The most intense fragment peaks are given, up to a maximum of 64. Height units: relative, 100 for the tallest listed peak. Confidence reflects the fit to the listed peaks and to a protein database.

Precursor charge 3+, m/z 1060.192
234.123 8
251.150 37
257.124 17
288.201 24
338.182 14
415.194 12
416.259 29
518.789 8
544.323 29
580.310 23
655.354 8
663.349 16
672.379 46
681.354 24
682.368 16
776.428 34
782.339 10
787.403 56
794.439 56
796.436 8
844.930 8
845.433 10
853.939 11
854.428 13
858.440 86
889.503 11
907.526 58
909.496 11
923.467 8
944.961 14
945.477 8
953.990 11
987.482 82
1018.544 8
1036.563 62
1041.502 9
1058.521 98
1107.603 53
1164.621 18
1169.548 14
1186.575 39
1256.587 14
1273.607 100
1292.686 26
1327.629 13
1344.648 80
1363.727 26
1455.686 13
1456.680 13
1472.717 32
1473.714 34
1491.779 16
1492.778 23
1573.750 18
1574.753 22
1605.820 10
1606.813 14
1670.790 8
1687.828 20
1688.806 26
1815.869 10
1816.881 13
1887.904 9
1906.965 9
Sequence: IHSIETLLEAGQAQNTQASQAEADQQQIR [0.99]
Modifications: none
Molecular formula: C131H216N42O50
Theoretical neutral mass: 3177.5650 Da
Intensity explained: 91%
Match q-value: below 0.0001
Order not fixed by the main ion series: I1-H2, I4-E5, I28-R29
Annotated peaks: {"b2": 251.150, "int. QQ": 257.124, "y2": 288.201, "b3": 338.182, "int. AQNT": 415.194, "y3": 416.259, "b9(2+)": 518.789, "y4": 544.323, "b5": 580.310, "y5-17": 655.354, "b6-18": 663.349, "y5": 672.379, "b6": 681.354, "b13(2+)": 682.368, "b7-18": 776.428, "y6": 787.403, "b7": 794.439, "b16-18(2+)": 844.930, "b16-17(2+)": 845.433, "b16(2+)": 853.939, "y7": 858.440, "b8-18": 889.503, "b8": 907.526, "b18-17(2+)": 944.961, "y8": 987.482, "b9-18": 1018.544, "b9": 1036.563, "y9-17": 1041.502, "y9": 1058.521, "b10": 1107.603, "b11": 1164.621, "y10-17": 1169.548, "y10": 1186.575, "y11-17": 1256.587, "y11": 1273.607, "b12": 1292.686, "y12-17": 1327.629, "y12": 1344.648, "b13": 1363.727, "y13-17": 1455.686, "y13-17 iso1": 1456.680, "y13": 1472.717, "y13 iso1": 1473.714, "b14": 1491.779, "b14 iso1": 1492.778, "y14": 1573.750, "y14 iso1": 1574.753, "b15": 1605.820, "b15 iso1": 1606.813, "y15-17": 1670.790, "y16": 1815.869, "y16 iso1": 1816.881}

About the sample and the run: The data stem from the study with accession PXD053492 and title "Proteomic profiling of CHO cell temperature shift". Sample source (organism): Cricetulus griseus. Experimental condition: strain: CHO-K1 (monoclonal antibody producing); material: cells; medium: SFM-II; treatment: 37 °C (no shift). Digestion of the proteins employed trypsin. Fragment spectra were generated by HCD and measured on Orbitrap Eclipse.